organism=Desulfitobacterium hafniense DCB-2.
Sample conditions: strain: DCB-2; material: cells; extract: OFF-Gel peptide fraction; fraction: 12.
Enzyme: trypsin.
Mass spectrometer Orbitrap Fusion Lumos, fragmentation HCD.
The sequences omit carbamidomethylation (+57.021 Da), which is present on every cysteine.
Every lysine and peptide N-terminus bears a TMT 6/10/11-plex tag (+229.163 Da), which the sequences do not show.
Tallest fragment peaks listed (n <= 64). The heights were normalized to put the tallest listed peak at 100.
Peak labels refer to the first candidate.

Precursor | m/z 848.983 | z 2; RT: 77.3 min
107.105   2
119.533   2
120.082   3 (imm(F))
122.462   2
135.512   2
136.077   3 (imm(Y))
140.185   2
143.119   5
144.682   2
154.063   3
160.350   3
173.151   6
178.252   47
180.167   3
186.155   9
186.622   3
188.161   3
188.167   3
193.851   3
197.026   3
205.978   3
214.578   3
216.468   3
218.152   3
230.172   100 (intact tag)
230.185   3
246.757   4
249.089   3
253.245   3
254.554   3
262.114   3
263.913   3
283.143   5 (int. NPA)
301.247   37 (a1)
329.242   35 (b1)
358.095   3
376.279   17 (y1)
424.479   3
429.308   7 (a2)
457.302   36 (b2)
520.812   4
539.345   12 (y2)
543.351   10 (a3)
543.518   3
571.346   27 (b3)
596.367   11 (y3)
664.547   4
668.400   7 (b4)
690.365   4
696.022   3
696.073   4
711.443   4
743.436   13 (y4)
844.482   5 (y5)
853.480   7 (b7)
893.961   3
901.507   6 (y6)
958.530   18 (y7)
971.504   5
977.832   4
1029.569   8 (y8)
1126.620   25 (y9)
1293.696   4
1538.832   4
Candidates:
1. VQNPAGGTFGYK (0.99)
Mods: only the fixed ones; Formula: C72[13C]8H123N17[15N]2O21; Theoretical neutral mass: 1695.9350 Da; Explained intensity: 67%; Protein match: Aldehyde oxidase and xanthine dehydrogenase molybdopterin binding (Dhaf_3146, B8G1B6); Protein positions: 414-425; Precursor neutral mass: 1695.951 Da; Cleavage: one end was not made by the enzyme; Order not shown by the fragments: none